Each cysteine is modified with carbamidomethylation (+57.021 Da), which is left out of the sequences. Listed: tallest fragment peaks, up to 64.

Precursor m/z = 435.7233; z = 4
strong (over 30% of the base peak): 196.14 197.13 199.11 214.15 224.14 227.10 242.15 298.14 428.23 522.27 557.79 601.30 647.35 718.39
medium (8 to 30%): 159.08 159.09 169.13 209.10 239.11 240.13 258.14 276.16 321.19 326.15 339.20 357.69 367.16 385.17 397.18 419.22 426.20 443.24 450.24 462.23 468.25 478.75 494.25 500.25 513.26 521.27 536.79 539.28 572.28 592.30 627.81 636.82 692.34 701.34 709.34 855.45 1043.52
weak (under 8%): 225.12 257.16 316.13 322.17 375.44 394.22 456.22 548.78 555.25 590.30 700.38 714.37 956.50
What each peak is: {"276.16": "y2 +EK", "462.23": "y3 +W", "647.35": "y5 +GK", "718.39": "y6 +A", "240.13": "y6+++", "855.45": "y7 +H", "428.23": "y7++", "956.50": "y8 +T", "478.75": "y8++", "1043.52": "y9 +S", "522.27": "y9++", "557.79": "y10++ +A", "601.30": "y11++ +S", "636.82": "y12++ +A", "701.34": "y13++ +E", "500.25": "y14+++ +P", "375.44": "y14++++", "242.15": "b2 +QI", "339.20": "b3 +P", "468.25": "b4 +E", "539.28": "b5 +A", "258.14": "y2-H2O", "700.38": "y6-H2O", "419.22": "y7-H2O++", "513.26": "y9-H2O++", "548.78": "y10-H2O++", "592.30": "y11-H2O++", "627.81": "y12-H2O++", "692.34": "y13-H2O++", "224.14": "b2-H2O", "225.12": "b2-NH3", "321.19": "b3-H2O", "322.17": "b3-NH3", "450.24": "b4-H2O", "521.27": "b5-H2O", "214.15": "a2", "159.08": "int(AS)", "199.11": "int(PE-CO)", "209.10": "int(HA)", "227.10": "int(PE)", "239.11": "int(TH)", "257.16": "int(AGK)", "298.14": "int(PEA)", "316.13": "int(WE)", "326.15": "int(STH)", "385.17": "int(PEAS)", "394.22": "int(HAGK)", "397.18": "int(ASTH)", "443.24": "int(AGKW)", "159.09": "W immonium"}
Proposed sequence: QIPEASASTHAGKWEK
Posterior probability: 0.99
Mods: none | Molecular formula: C76H118N22O25 | Precursor mass error: +0.1 ppm | Protein match: D-3-phosphoglycerate dehydrogenase (serA, Q5LN57) | Position in protein: 118-133 | Organism: Ruegeria pomeroyi | Observed mass: 1738.864 Da | Residues the ladder does not order: Q1-I2, G12-K13, E15-K16

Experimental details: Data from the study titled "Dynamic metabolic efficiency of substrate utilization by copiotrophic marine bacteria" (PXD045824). Organisms in this study: Alteromonas macleodii and Ruegeria pomeroyi DSS-3. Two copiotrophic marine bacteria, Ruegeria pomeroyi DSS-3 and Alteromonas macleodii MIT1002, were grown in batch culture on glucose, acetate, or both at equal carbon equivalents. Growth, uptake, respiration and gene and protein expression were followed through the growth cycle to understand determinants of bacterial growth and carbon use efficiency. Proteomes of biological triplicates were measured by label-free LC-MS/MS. Sample conditions: strain: DSS-3; material: cells; medium: glucose + acetate. Cleavage enzyme: trypsin. Data acquired on Orbitrap Fusion.